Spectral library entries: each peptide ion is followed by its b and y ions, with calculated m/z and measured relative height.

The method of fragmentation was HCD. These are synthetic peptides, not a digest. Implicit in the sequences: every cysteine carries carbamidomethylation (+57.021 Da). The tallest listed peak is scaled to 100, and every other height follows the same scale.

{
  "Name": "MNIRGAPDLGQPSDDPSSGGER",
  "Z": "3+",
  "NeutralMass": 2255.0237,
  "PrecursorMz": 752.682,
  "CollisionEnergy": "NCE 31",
  "ions": [[175.12, 6, "y1"], [246.09, 3, "b2"], [258.14, 1, "b4++"], [345.16, 6, "y7++"], [361.18, 1, "y3"], [370.70, 1, "b7++"], [418.20, 5, "y4"], [428.21, 9, "b8++"], [484.75, 7, "b9++"], [505.24, 5, "y5"], [513.26, 6, "b10++"], [515.28, 5, "b4"], [552.23, 72, "y11++"], [577.29, 4, "b11++"], [592.27, 6, "y6"], [625.82, 1, "b12++"], [643.33, 25, "b6"], [689.32, 100, "y7"], [740.39, 1, "b7"], [804.35, 16, "y8"], [855.41, 62, "b8"], [919.38, 14, "y9"], [949.44, 1, "y19++"], [968.50, 16, "b9"], [1006.41, 21, "y10"], [1025.52, 28, "b10"], [1103.46, 89, "y11"], [1153.58, 52, "b11"], [1567.72, 1, "b15"]]
}

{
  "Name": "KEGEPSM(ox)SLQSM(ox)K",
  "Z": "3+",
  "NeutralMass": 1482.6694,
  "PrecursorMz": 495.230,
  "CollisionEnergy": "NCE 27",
  "ions": [[147.11, 8, "y1"], [222.61, 1, "b4++"], [255.12, 4, "y4++"], [258.14, 4, "b2"], [271.13, 5, "b5++"], [294.15, 8, "y2"], [311.67, 6, "y5++"], [314.65, 5, "b6++"], [355.18, 6, "y6++"], [381.18, 44, "y3"], [388.17, 11, "b7++"], [428.70, 19, "y7++"], [431.68, 21, "b8++"], [444.21, 69, "b4"], [472.21, 3, "y8++"], [488.23, 8, "b9++"], [509.24, 94, "y4"], [520.74, 27, "y9++"], [541.26, 8, "b5"], [552.26, 3, "b10++"], [595.77, 3, "b11++"], [622.32, 33, "y5"], [628.29, 44, "b6"], [669.29, 2, "b12++"], [709.35, 100, "y6"], [775.33, 17, "b7"], [856.39, 17, "y7"], [862.36, 35, "b8"], [943.42, 4, "y8"], [975.45, 5, "b9"]]
}

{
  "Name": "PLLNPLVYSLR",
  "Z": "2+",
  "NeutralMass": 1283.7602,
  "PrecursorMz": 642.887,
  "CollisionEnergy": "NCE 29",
  "ions": [[175.12, 30, "y1"], [211.14, 100, "b2"], [324.23, 28, "b3"], [375.24, 9, "y3"], [424.26, 22, "y7++"], [438.27, 36, "b4"], [538.30, 16, "y4"], [637.37, 11, "y5"], [847.50, 93, "y7"], [961.55, 48, "y8"], [1074.63, 47, "y9"], [1187.71, 9, "y10"]]
}

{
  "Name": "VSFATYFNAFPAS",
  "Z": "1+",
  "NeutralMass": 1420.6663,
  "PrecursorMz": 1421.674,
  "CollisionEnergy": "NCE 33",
  "ions": [[177.09, 3, "y2"], [187.11, 8, "b2"], [274.14, 100, "y3"], [334.18, 25, "b3"], [421.21, 27, "y4"], [506.26, 21, "b5"], [606.29, 19, "y6"], [669.32, 20, "b6"], [753.36, 14, "y7"], [816.39, 11, "b7"], [930.44, 8, "b8"], [1001.47, 46, "b9"]]
}

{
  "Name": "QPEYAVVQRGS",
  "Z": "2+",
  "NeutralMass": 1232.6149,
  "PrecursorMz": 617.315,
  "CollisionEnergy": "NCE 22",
  "ions": [[106.05, 1, "y1"], [163.07, 3, "y2"], [226.12, 2, "b2"], [319.17, 17, "y3"], [323.19, 1, "y6++"], [355.16, 2, "b3"], [358.71, 1, "y7++"], [440.24, 5, "y8++"], [447.23, 42, "y4"], [504.76, 5, "y9++"], [518.22, 1, "b4"], [536.28, 2, "b9++"], [546.30, 100, "y5"], [553.29, 6, "y10++"], [564.79, 1, "b10++"], [589.26, 1, "b5"], [645.37, 63, "y6"], [688.33, 1, "b6"], [716.40, 37, "y7"], [787.40, 1, "b7"], [879.47, 8, "y8"], [915.46, 1, "b8"], [1008.51, 6, "y9"]]
}

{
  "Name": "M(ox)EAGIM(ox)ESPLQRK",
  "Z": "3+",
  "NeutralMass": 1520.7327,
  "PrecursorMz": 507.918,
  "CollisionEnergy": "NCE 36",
  "ions": [[147.11, 16, "y1"], [277.09, 25, "b2"], [303.21, 7, "y2"], [321.21, 31, "y5++"], [348.12, 8, "b3"], [364.72, 11, "y6++"], [405.14, 7, "b4"], [429.25, 2, "y7++"], [431.27, 17, "y3"], [502.76, 11, "y8++"], [518.23, 16, "b5"], [544.36, 18, "y4"], [559.31, 3, "y9++"], [587.82, 9, "y10++"], [623.33, 4, "y11++"], [641.41, 100, "y5"], [665.26, 2, "b6"], [728.44, 30, "y6"], [857.48, 21, "y7"], [1004.52, 5, "y8"]]
}

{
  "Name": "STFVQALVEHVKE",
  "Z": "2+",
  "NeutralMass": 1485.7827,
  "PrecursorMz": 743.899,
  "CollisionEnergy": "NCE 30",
  "ions": [[148.06, 6, "y1"], [189.09, 19, "b2"], [276.16, 51, "y2"], [336.16, 85, "b3"], [435.22, 39, "b4"], [512.28, 40, "y4"], [526.79, 11, "y9++"], [563.28, 10, "b5"], [576.32, 22, "y10++"], [606.32, 3, "b11++"], [634.32, 19, "b6"], [641.33, 49, "y5"], [649.86, 25, "y11++"], [700.38, 5, "y12++"], [740.39, 44, "y6"], [747.40, 8, "b7"], [846.47, 4, "b8"], [853.48, 56, "y7"], [924.51, 100, "y8"], [975.51, 4, "b9"], [1052.57, 88, "y9"], [1112.57, 11, "b10"], [1151.64, 46, "y10"], [1211.64, 11, "b11"], [1298.71, 12, "y11"]]
}

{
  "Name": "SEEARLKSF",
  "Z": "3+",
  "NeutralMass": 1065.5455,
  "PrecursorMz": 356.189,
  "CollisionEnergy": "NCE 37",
  "ions": [[166.09, 100, "y1"], [217.08, 11, "b2"], [253.12, 31, "y2"], [361.22, 4, "y6++"], [381.21, 4, "y3"], [407.72, 3, "b7++"], [425.74, 2, "y7++"], [650.40, 6, "y5"], [721.44, 16, "y6"], [814.44, 7, "b7"], [850.48, 5, "y7"]]
}

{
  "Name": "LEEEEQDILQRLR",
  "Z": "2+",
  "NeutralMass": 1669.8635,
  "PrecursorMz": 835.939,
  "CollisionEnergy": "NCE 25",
  "ions": [[175.12, 25, "y1"], [243.13, 6, "b2"], [288.20, 6, "y2"], [399.77, 29, "y6++"], [521.31, 46, "y8++"], [585.83, 52, "y9++"], [650.35, 59, "y10++"], [714.88, 100, "y11++"], [758.32, 8, "b6"], [798.53, 80, "y6"], [873.35, 50, "b7"], [1383.68, 6, "b11"], [1496.76, 9, "b12"]]
}

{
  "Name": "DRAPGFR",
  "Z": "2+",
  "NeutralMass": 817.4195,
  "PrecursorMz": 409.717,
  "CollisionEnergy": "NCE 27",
  "ions": [[175.12, 14, "y1"], [238.63, 3, "y4++"], [272.14, 7, "b2"], [274.15, 1, "y5++"], [343.17, 4, "b3"], [352.20, 100, "y6++"], [379.21, 3, "y3"], [476.26, 20, "y4"], [497.25, 9, "b5"], [547.30, 19, "y5"], [644.32, 12, "b6"]]
}

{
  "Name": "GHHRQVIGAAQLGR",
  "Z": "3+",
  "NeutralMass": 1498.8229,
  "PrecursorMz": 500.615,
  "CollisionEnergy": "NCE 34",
  "ions": [[175.12, 11, "y1"], [195.09, 50, "b2"], [232.14, 6, "y2"], [237.15, 1, "y4++"], [244.63, 3, "b4++"], [272.66, 1, "y5++"], [308.66, 37, "b5++"], [332.15, 2, "b3"], [336.69, 1, "y7++"], [345.22, 10, "y3"], [358.19, 55, "b6++"], [393.24, 1, "y8++"], [414.73, 12, "b7++"], [443.24, 9, "b8++"], [473.28, 13, "y4"], [478.76, 10, "b9++"], [488.25, 3, "b4"], [514.28, 4, "b10++"], [544.32, 18, "y5"], [578.31, 2, "b11++"], [584.85, 18, "y11++"], [615.36, 11, "y6"], [653.38, 100, "y12++"], [672.38, 76, "y7"], [715.37, 9, "b6"], [785.46, 18, "y8"], [828.46, 2, "b7"], [884.53, 3, "y9"], [956.52, 1, "b9"], [1012.59, 3, "y10"], [1027.55, 1, "b10"]]
}

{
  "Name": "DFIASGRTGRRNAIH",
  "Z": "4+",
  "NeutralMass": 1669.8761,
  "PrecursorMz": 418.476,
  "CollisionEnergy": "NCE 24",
  "ions": [[156.08, 2, "y1"], [263.10, 5, "b2"], [269.16, 1, "y2"], [376.19, 1, "b3"], [379.88, 1, "y10+++"], [406.55, 1, "b11+++"], [408.89, 3, "y11+++"], [412.24, 1, "y7++"], [432.57, 46, "y12+++"], [447.22, 1, "b4"], [470.27, 100, "y13+++"], [519.29, 4, "y14+++"], [612.84, 1, "y11++"], [648.36, 1, "y12++"]]
}

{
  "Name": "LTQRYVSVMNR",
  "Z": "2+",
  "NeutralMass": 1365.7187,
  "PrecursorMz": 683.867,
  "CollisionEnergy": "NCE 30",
  "ions": [[175.12, 100, "y1"], [215.14, 7, "b2"], [289.16, 6, "y2"], [420.20, 10, "y3"], [499.30, 29, "b4"], [519.27, 21, "y4"], [576.80, 10, "y9++"], [606.30, 61, "y5"], [662.36, 46, "b5"], [705.37, 37, "y6"], [761.43, 26, "b6"], [848.46, 9, "b7"], [868.43, 74, "y7"], [947.53, 51, "b8"], [1078.57, 54, "b9"], [1192.61, 50, "b10"]]
}